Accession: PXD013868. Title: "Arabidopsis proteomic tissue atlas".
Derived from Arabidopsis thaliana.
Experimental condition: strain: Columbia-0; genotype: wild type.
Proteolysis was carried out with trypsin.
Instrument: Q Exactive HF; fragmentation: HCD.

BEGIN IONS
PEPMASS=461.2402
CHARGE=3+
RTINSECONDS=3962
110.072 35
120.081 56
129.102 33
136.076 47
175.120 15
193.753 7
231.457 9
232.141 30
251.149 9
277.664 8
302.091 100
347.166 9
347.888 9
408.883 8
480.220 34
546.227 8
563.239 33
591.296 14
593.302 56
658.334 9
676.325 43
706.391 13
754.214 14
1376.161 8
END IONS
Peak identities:
mz,ion
175.120,y(1) +R
232.141,y(2) +G
347.166,y(3) +D
563.239,y(5) +TD
676.325,y(6) +L
251.149,b(2) +HL
480.220,b(4) +DN
593.302,b(5) +L
706.391,b(6) +L
110.072,imm. H
Hits: {"HLDNLLLTDDGR": 0.99}
Modified residues: none; Neutral mass: 1380.699 Da; Stretches of unproven order: H1-L2, D3-N4, T8-D9